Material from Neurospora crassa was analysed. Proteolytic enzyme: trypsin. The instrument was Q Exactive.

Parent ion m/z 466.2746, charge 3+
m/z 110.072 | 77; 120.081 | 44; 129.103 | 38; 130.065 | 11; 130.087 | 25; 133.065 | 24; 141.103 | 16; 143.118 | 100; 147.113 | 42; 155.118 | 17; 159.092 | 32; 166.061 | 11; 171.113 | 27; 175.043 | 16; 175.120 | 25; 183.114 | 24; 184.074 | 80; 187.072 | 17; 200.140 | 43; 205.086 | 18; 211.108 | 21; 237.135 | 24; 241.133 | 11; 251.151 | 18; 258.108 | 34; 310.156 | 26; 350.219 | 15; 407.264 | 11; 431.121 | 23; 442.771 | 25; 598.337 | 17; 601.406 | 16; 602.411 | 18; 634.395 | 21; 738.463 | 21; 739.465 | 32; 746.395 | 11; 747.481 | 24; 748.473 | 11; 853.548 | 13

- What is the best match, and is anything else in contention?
  NLWVHLVQFLK
Assignment confidence: 99%

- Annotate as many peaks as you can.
  110.072 -> imm. H, 120.081 -> imm. F, 200.140 -> a2, 147.113 -> y1, 129.103 -> y1-18, 159.092 -> imm. W, 130.087 -> y1-17, 442.771 -> y7(2+), 747.481 -> y6, 634.395 -> y5, 211.108 -> b2-17, 350.219 -> VHL internal, 407.264 -> y3, 746.395 -> b6-17

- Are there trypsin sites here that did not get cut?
  Zero.

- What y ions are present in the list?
  y1, y3, y5, y6 and y7.

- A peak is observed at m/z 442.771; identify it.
  m/z 442.771 is assigned as y7(2+), that is, the last 7 residues (HLVQFLK), charge 2+.